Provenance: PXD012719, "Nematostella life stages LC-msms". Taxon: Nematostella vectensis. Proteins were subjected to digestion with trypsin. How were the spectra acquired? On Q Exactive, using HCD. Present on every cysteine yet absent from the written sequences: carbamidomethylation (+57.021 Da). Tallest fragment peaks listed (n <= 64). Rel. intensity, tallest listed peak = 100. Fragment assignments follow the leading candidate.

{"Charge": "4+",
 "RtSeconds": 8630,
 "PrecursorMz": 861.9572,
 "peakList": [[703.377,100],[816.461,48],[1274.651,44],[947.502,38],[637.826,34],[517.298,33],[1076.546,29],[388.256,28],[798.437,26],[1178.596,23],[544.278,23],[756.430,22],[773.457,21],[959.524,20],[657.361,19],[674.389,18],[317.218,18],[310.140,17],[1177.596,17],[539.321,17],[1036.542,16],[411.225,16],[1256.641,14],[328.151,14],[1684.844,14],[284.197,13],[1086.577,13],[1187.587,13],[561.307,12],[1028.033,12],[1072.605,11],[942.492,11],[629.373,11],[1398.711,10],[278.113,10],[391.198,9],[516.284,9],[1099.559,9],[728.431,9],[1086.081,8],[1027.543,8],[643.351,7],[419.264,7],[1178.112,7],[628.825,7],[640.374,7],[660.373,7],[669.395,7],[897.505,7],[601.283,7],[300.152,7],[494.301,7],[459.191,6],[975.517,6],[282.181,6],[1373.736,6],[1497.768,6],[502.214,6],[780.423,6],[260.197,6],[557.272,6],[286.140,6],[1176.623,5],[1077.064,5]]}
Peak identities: 703.377 [y6], 816.461 [y7], 947.502 [y8], 637.826 [y11++], 517.298 [y5], 1076.546 [y9], 388.256 [y4], 1178.596 [y22-NH3++], 544.278 [b5-NH3], 756.430 [b7-NH3], 773.457 [b7], 959.524 [b9], 657.361 [b6-NH3], 674.389 [b6], 317.218 [y3], 310.140 [int EPT-H2O], 1177.596 [y10], 1036.542 [y19++], 411.225 [int PIAE], 1256.641 [b12-H2O], 328.151 [int EPT], 284.197 [b3], 1086.577 [b21++ isotope], 561.307 [b5], 1028.033 [y19-NH3++], 1072.605 [b10], 942.492 [b9-NH3], 278.113 [int YN], 391.198 [int LYN], 1086.081 [b21++], 1027.543 [y19-H2O++], 628.825 [y11-H2O++], 459.191 [int PTEM], 282.181 [int PIA], 1373.736 [b13], 260.197 [y2], 286.140 [int VGE], 1176.623 [b23-NH3++]
Candidate: LGLYNLVGEISDVGTTKPIAEPTEMLWEAGIK
Confidence: confident, 99%
Mods: none
Chemical formula: C156H250N36O49S
Calculated monoisotopic mass: 3443.7898 Da
Error: +2.9 ppm
Share of listed intensity explained: 73%
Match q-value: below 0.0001
Protein: Amidohydrolase 3 domain-containing protein (NEMVEDRAFT_v1g237634, A7T0L2)
Protein positions: 11-42
Organism: Nematostella vectensis
Residues the ladder does not order: L1-L3, Y4-N5, G8-E9, S11-V13, G14-E21, I31-K32